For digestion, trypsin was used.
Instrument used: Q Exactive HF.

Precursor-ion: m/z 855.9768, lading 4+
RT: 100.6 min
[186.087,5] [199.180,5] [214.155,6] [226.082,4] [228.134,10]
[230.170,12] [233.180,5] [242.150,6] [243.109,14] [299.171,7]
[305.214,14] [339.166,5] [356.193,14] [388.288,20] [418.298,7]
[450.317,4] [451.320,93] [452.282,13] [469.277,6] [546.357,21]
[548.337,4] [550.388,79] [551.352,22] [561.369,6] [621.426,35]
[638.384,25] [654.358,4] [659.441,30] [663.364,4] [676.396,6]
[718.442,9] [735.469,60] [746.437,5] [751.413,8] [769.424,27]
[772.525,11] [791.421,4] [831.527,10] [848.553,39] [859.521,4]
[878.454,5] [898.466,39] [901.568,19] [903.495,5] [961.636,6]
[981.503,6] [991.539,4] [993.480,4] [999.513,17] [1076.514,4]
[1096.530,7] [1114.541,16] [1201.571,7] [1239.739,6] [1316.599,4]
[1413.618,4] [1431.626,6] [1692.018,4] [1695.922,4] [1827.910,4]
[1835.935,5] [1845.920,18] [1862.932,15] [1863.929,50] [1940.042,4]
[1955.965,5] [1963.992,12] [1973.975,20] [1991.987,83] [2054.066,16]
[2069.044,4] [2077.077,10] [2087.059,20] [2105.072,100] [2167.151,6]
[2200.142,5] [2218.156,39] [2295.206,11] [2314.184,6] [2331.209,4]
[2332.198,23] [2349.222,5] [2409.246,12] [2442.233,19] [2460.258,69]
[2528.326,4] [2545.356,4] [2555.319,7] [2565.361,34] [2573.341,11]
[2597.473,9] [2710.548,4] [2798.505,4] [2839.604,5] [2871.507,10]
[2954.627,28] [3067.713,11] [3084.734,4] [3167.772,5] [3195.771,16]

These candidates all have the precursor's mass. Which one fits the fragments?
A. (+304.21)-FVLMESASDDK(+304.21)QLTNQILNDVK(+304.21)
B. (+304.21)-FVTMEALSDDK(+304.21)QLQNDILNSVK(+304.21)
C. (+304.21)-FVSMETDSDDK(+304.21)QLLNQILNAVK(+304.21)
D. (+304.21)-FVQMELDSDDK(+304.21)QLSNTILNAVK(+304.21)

C.

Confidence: confident
Ions assigned: 186.087 (int(NA)), 214.155 (int(QL-CO)), 228.134 (int(LN)), 242.150 (int(QL)), 243.109 (int(NQ)), 299.171 (int(LNA)), 305.214 (intact tag), 356.193 (int(LNQ)), 451.320 (y1), 452.282 (b1), 469.277 (int(QLLN)), 548.337 (int(DK(+304.21))), 550.388 (y2), 551.352 (b2), 561.369 (int(K(+304.21)Q)), 621.426 (y3), 638.384 (b3), 663.364 (int(DDK(+304.21))), 676.396 (int(DK(+304.21)Q)), 718.442 (y4-NH3), 735.469 (y4), 751.413 (b4-H2O), 769.424 (b4), 791.421 (int(DDK(+304.21)Q)), 831.527 (y5-NH3), 848.553 (y5), 898.466 (b5), 961.636 (y6), 981.503 (b6-H2O), 999.513 (b6), 1096.530 (b7-H2O), 1114.541 (b7), 1201.571 (b8), 1316.599 (b9), 1413.618 (b10-H2O), 1431.626 (b10), 1835.935 (a11), 1845.920 (b11-H2O), 1863.929 (b11), 1963.992 (a12), 1973.975 (b12-H2O), 1991.987 (b12), 2077.077 (a13), 2087.059 (b13-H2O), 2105.072 (b13), 2200.142 (b14-H2O), 2218.156 (b14), 2314.184 (b15-H2O), 2332.198 (b15), 2442.233 (b16-H2O), 2460.258 (b16), 2545.356 (a17), 2555.319 (b17-H2O), 2573.341 (b17), 2871.507 (b20)